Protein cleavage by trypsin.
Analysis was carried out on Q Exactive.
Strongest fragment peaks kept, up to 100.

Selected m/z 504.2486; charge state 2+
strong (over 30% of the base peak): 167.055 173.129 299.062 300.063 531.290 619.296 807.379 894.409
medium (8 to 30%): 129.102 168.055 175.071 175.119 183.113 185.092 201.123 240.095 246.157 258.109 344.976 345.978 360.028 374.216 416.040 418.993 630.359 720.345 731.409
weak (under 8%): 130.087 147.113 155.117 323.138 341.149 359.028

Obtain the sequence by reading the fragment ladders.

Since the precursor at m/z 504.2486 has charge 2+, its neutral mass is 1006.483 Da.

y series | from C-terminus | start H2O + H+ (19.018):
y1 175.119: +156.101 = R
y2 246.157: +71.038 = A
y3 374.216: +128.059 = Q
y5 619.296: +245.080 = a mass that would fit M + N
y6 720.345: +101.049 = T
y7 807.379: +87.034 = S
y8 894.409: +87.030 = S
MH+ minus the last y ion: 113.08 = L/I

These singly charged ions give only part of the sequence: LSST[245.080]QAR. Each L may be isoleucine.

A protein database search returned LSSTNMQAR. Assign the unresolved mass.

245.080 = NM (calculated 245.083)
Peptide mass: 1006.487 Da (calculated).

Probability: 0.99
Peak labels: y1 +R (175.119), y2 +A (246.157), y3 +Q (374.216), y5 +NM (619.296), y6 +T (720.345), y7 +S (807.379), y8 +S (894.409), b2 +LS (201.123), b2-H2O (183.113), a2 (173.129), internal SS (175.071)